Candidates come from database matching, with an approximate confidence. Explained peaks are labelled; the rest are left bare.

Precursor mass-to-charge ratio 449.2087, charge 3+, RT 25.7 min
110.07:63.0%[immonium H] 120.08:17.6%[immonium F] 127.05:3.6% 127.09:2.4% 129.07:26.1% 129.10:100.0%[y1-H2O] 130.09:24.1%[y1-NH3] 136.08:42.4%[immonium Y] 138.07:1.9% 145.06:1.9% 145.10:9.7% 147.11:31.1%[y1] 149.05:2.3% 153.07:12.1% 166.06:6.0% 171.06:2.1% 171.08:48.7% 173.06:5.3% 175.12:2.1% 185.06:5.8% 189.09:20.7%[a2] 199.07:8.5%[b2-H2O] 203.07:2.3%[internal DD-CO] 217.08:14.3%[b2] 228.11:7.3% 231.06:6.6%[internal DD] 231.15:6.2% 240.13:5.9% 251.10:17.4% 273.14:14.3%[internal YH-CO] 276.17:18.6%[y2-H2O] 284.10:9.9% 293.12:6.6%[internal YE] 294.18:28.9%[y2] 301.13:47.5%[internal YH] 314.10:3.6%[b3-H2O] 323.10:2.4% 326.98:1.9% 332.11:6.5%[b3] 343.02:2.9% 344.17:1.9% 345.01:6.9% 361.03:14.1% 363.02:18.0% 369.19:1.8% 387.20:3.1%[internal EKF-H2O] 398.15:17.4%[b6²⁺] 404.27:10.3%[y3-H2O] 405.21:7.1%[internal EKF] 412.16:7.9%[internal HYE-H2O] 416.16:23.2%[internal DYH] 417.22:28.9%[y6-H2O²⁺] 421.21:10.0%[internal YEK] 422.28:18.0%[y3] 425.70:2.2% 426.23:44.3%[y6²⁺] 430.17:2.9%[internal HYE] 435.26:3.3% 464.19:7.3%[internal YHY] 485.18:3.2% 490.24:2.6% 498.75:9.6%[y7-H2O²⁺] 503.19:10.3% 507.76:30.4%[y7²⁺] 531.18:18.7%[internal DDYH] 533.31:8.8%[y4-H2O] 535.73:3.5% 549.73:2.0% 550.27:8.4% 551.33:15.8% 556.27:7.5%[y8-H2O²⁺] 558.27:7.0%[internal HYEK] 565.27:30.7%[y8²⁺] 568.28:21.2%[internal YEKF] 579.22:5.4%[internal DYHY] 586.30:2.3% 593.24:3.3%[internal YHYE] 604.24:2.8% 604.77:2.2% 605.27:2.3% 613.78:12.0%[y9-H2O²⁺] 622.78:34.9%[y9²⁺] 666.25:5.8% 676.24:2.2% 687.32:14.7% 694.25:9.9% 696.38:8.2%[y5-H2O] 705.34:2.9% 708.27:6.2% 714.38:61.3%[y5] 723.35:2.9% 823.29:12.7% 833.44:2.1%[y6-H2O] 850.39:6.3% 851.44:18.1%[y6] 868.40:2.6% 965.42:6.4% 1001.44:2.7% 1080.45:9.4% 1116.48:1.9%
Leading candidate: TDDYHYEKFK 0.99
Precursor error: +4.2 ppm
Order taken from the database: none

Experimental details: The sample was prepared from Homo sapiens. Fragmentation: HCD.